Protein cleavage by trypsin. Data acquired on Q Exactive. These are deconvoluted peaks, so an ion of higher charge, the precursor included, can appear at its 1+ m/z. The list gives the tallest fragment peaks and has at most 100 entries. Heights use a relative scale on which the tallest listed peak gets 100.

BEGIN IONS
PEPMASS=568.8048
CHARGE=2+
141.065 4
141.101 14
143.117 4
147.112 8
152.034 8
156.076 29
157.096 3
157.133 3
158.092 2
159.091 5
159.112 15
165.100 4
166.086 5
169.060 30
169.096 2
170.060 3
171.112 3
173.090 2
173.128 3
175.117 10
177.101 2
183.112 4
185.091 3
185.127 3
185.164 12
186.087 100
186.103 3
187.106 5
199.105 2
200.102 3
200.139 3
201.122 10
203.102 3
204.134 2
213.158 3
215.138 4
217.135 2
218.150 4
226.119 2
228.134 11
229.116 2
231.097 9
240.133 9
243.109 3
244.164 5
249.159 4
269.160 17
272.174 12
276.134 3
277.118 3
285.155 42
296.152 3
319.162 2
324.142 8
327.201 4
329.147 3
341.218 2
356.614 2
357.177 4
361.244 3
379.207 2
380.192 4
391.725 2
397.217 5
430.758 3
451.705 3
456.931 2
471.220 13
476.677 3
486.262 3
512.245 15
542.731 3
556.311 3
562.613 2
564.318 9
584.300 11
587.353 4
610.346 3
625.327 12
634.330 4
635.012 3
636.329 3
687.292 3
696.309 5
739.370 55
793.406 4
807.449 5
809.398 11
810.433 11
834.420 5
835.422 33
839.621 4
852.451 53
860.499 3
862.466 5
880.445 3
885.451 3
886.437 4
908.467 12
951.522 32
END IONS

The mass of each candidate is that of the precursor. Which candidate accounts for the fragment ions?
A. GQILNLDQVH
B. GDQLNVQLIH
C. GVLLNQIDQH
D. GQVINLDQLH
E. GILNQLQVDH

Candidate D, GQVINLDQLH.

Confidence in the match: 0.99
Identified fragments: y1 = 156.08; y2 = 269.16; y3 = 397.22; y4 = 512.25; y5 = 625.33; y6 = 739.37; y7 = 852.45; y8 = 951.52; b2 = 186.09; b3 = 285.16; y3-H2O = 379.21; y3-NH3 = 380.19; y7-NH3 = 835.42; b2-NH3 = 169.06; a2 = 158.09; internal VI-CO = 185.16; internal QV-CO = 200.14; internal LD-CO = 201.12; internal VI = 213.16; internal QV = 228.13; internal LD = 229.12; internal VIN = 327.20; internal QVI = 341.22; internal LDQ = 357.18; internal NLDQ = 471.22